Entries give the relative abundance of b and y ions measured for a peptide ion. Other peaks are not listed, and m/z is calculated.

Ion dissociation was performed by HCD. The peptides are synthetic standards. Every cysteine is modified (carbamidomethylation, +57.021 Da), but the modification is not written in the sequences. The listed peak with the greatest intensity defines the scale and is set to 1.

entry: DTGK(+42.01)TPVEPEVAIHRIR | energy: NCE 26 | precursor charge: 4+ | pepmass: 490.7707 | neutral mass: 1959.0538
#M/Z, Relative intensity, ion
217.082, 0.05, b2
321.658, 0.02, b6++
364.221, 0.30, y9+++
371.193, 0.01, b7++
383.246, 0.03, y6++
432.780, 0.07, y7++
444.209, 0.04, b4
472.609, 0.05, y12+++
497.301, 0.06, y8++
506.291, 0.02, y13+++
545.257, 0.11, b5
545.828, 1.00, y9++
610.349, 0.30, y10++
642.309, 0.04, b6
659.883, 0.04, y11++
708.410, 0.09, y12++
741.378, 0.05, b7
758.933, 0.03, y13++
870.420, 0.01, b8
$$$$

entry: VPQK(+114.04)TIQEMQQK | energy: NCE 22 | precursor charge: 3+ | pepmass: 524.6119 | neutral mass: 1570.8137
#M/Z, Relative intensity, ion
147.113, 0.21, y1
197.128, 0.15, b2
267.639, 0.04, y4++
275.171, 0.07, y2
284.166, 0.03, b4++
334.690, 0.06, b5++
391.232, 0.39, b6++
396.189, 0.34, y6++
403.230, 0.13, y3
452.731, 0.10, y7++
455.261, 0.34, b7++
519.783, 0.18, b8++
534.270, 0.44, y4
567.325, 0.08, b4
585.303, 0.08, b9++
624.324, 0.14, y9++
649.332, 0.06, b10++
668.373, 0.17, b5
688.354, 0.31, y10++
713.361, 0.08, b11++
736.880, 1.00, y11++
781.457, 0.24, b6
791.372, 1.00, y6
904.456, 0.06, y7
909.515, 0.04, b7
$$$$

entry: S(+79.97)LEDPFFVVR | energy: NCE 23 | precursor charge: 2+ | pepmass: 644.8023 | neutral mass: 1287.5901
#M/Z, Relative intensity, ion
175.119, 0.13, y1
274.187, 0.20, y2
281.090, 0.18, b2
373.256, 0.10, y3
382.726, 0.07, y6++
410.132, 0.19, b3
504.761, 0.09, y8++
520.324, 0.10, y4
525.159, 0.09, b4
667.393, 0.10, y5
764.445, 1.00, y6
879.472, 0.64, y7
1008.515, 0.37, y8
$$$$

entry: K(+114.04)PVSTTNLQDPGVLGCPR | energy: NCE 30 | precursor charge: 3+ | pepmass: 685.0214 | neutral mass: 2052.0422
#M/Z, Relative intensity, ion
175.119, 0.02, y1
272.172, 0.05, y2
301.658, 0.01, y5++
340.198, 0.03, b2
421.722, 0.04, b7++
428.229, 0.41, y8++
432.202, 0.04, y3
439.266, 0.14, b3
478.264, 0.06, b8++
485.742, 0.02, y9++
489.224, 0.39, y4
526.298, 0.04, b4
542.293, 0.02, b9++
599.807, 0.05, b10++
602.308, 0.50, y5
627.346, 0.05, b5
676.844, 0.03, b12++
701.376, 0.12, y6
726.378, 0.02, b13++
728.394, 0.08, b6
758.398, 0.24, y7
842.437, 0.29, b7
855.451, 1.00, y8
955.521, 0.15, b8
970.477, 0.23, y9
1083.579, 0.05, b9
1098.536, 0.05, y10
1198.606, 0.13, b10
$$$$

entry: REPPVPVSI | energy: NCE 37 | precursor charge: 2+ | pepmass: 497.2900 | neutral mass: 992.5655
#M/Z, Relative intensity, ion
132.102, 0.14, y1
219.134, 0.29, y2
240.632, 0.06, b4++
286.151, 0.12, b2
290.166, 0.01, b5++
338.692, 0.02, b6++
383.204, 0.10, b3
415.255, 0.06, y4
480.257, 0.04, b4
579.325, 1.00, b5
676.378, 0.02, b6
775.446, 0.12, b7
862.478, 0.03, b8
$$$$

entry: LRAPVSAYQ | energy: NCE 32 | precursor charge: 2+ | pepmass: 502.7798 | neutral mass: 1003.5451
#M/Z, Relative intensity, ion
147.076, 0.93, y1
270.192, 0.06, b2
310.140, 0.43, y2
341.230, 0.07, b3
537.351, 0.15, b5
624.383, 0.22, b6
695.420, 1.00, b7
858.483, 0.55, b8
$$$$

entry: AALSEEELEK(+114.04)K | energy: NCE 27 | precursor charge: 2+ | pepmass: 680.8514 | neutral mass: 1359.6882
#M/Z, Relative intensity, ion
143.081, 0.21, b2
147.113, 0.12, y1
256.166, 0.32, b3
343.198, 0.16, b4
389.251, 0.38, y2
445.235, 0.01, y6++
472.240, 0.07, b5
509.756, 0.04, y7++
518.293, 0.28, y3
553.272, 0.26, y8++
609.814, 0.64, y9++
631.377, 0.31, y4
645.333, 0.14, y10++
730.325, 0.08, b7
760.420, 0.32, y5
843.409, 0.04, b8
889.463, 0.51, y6
972.452, 0.03, b9
1018.505, 0.43, y7
1105.537, 1.00, y8
1214.590, 0.03, b10
1218.621, 0.15, y9
$$$$

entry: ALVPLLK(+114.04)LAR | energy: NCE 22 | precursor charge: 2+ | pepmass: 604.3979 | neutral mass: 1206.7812
#M/Z, Relative intensity, ion
175.119, 0.02, y1
185.128, 0.17, b2
246.156, 0.02, y2
284.197, 0.20, b3
359.240, 0.01, y3
462.803, 1.00, y7++
512.337, 0.22, y8++
601.378, 0.03, y4
714.462, 0.02, y5
827.546, 0.02, y6
924.599, 0.58, y7
1023.667, 0.03, y8
1033.677, 0.02, b9
$$$$